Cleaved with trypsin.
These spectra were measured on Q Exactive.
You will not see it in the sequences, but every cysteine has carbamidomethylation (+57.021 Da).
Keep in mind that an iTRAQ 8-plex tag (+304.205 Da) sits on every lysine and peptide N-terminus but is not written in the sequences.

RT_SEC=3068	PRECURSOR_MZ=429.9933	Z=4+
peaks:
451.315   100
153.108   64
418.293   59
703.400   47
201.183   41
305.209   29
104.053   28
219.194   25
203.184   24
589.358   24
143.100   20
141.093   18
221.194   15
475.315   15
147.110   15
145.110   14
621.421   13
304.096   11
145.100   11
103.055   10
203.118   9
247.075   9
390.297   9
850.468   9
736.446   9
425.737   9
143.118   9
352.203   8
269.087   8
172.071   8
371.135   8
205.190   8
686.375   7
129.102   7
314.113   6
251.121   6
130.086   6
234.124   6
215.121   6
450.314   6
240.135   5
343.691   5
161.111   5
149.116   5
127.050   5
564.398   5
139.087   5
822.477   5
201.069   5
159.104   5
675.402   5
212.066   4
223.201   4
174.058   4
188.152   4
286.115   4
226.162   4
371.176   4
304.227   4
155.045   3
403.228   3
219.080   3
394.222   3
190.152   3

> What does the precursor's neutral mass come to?
It comes to 1715.944 Da, via (m/z − 1.00728) × 4.

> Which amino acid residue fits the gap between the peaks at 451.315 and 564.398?
The residue mass of leucine or isoleucine (L/I) is 113.084, which matches the gap of 113.083.

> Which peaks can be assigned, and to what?
451.315  y1 +K
226.162  y1++
564.398  y2 +L
621.421  y3 +G
736.446  y4 +D
418.293  b1 +I
475.315  b2 +G
589.358  b3 +N
703.400  b4 +N
850.468  b5 +F
686.375  b4-NH3
390.297  a1
675.402  a4
822.477  a5
425.737  precursor-NH3++++
172.071  internal GN
219.080  internal MD-CO
247.075  internal MD
286.115  internal GNN
304.096  internal MDG
104.053  immonium M
305.209  cleaved tag

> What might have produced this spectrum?
IGNNFMDGLK (confident, 99%)

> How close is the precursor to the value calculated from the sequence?
Using the theoretical m/z of 429.9945, one obtains an error of -2.9 ppm.

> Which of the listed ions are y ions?
y1, y2, y3 and y4.

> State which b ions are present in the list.
b1, b2, b3, b4 and b5.